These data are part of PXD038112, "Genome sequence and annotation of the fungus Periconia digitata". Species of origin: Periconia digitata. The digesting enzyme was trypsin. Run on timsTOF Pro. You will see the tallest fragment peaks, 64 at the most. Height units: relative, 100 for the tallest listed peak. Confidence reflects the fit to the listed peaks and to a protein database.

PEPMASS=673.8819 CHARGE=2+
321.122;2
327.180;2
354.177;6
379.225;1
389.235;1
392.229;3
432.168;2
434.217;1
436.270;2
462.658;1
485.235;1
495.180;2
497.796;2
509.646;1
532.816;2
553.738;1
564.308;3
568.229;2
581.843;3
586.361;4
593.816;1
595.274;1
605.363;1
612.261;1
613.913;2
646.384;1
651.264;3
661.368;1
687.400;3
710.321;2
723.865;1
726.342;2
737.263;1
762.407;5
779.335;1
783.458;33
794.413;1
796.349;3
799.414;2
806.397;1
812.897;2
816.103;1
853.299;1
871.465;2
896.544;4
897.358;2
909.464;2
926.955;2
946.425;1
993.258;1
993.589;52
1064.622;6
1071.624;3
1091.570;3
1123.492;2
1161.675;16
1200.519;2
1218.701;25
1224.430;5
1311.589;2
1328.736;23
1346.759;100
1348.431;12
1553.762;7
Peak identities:
| m/z | ion |
|---|---|
| 389.24 | y3 |
| 783.46 | y7 |
| 392.23 | y7 2+ |
| 896.54 | y8 |
| 993.59 | y9 |
| 1064.62 | y10 |
| 532.82 | y10 2+ |
| 1161.68 | y11 |
| 1218.70 | y12 |
| 354.18 | b5 |
| 564.31 | b7 |
| 661.37 | b8 |
| 762.41 | b9 |
| 1071.62 | b12 |
| 1346.76 | precursor |
| 605.36 | internal PLPTPV |
Proposed peptide: GAGPAPLPTPVLEK (very strong)
Modifications: none; Chemical formula: C62H103N15O18; Explained intensity: 67%; Observed mass: 1345.749 Da; Cleavage: one end was not made by the enzyme